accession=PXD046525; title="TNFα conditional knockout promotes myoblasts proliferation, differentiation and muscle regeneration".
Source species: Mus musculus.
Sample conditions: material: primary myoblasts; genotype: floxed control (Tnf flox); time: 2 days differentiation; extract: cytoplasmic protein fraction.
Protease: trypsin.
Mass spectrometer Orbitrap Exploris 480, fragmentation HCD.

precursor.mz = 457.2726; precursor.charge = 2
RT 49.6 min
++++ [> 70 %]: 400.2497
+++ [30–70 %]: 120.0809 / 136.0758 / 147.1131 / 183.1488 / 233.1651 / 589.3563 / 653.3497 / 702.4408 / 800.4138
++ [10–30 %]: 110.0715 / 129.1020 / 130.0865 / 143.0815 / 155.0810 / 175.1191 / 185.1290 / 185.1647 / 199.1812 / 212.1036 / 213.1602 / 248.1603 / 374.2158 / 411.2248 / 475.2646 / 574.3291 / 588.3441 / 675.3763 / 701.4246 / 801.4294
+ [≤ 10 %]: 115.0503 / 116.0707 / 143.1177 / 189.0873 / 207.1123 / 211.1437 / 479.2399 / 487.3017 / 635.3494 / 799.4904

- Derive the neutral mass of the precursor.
  912.531 Da = 2 × (m/z − 1.00728).

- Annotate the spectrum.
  {"y7²⁺": 400.2497, "y5": 589.3563, "y6": 702.4408, "y1": 147.1131, "y1-H2O": 129.1020, "y1-NH3": 130.0865, "b3": 212.1036, "y7": 799.4904, "b2": 115.0503}

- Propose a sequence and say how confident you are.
  1. GGPIDLTLK | firm

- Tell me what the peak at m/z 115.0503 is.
  The ion b2 accounts for m/z 115.0503: the first 2 residues (GG), charge 1+.